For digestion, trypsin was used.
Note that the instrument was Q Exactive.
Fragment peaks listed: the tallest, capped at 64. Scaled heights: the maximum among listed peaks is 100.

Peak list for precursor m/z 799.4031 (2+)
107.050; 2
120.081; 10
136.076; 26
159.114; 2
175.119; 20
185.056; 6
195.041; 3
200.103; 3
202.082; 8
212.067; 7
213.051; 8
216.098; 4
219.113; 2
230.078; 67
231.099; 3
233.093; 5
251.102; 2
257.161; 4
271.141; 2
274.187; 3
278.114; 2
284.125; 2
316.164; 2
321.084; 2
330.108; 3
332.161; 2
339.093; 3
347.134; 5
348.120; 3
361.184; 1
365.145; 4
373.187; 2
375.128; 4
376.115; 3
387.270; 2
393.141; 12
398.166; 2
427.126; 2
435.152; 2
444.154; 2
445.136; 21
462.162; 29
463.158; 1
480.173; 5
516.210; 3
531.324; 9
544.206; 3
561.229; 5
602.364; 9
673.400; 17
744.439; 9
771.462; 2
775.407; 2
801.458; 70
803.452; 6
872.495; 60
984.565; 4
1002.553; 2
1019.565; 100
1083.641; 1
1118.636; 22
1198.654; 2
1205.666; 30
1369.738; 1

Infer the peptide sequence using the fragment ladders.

The precursor's neutral mass is 1596.792 Da, given m/z 799.4031 and charge 2+.

Stepping through the y ions from the C-terminus, beginning from water plus a proton (19.018):
y1 175.119: +156.101 = R
y2 274.187: +99.068 = V
y3 387.270: +113.083 = L/I
y5 531.324: +144.054 = maybe G + S; order not shown
y6 602.364: +71.040 = A
y7 673.400: +71.036 = A
y8 744.439: +71.039 = A
y9 801.458: +57.019 = G
y10 872.495: +71.037 = A
y11 1019.565: +147.070 = F
y12 1118.636: +99.071 = V
y13 1205.666: +87.030 = S
MH+ minus the last y ion: 392.13 = a gap, left open

With a proton (1.007) as the starting point, the b ladder from the N-terminus reads:
b2 230.078: +229.071 = maybe D + N; order not shown
b3 393.141: +163.063 = Y
b4 480.173: +87.032 = S

So far the sequence reads <229.071>YSVFAGAAA<144.054>LVR, with masses in place of the unread parts. L stands for leucine or isoleucine, which have the same mass.

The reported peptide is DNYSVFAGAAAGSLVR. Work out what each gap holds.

DN weighs 229.070, for the gap of 229.071.
GS weighs 144.053, for the gap of 144.054.
The peptide's calculated mass is 1596.790 Da.

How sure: 99%
Peaks accounted for:
mz,ion
120.08,immonium F
136.08,immonium Y
175.12,y1
200.10,internal-AGA
202.08,a2
212.07,b2-H2O
213.05,b2-NH3
216.10,internal-AGS
219.11,internal-FA
230.08,b2
233.09,internal-YS-H2O
251.10,internal-YS
257.16,y2-NH3
271.14,internal-AGAA
274.19,y2
278.11,internal-NY
365.15,a3
375.13,b3-H2O
376.12,b3-NH3
387.27,y3
393.14,b3
462.16,b4-H2O
480.17,b4
531.32,y5
561.23,b5-H2O
602.36,y6
673.40,y7
744.44,y8
801.46,y9
872.50,y10
1019.57,y11
1118.64,y12
1205.67,y13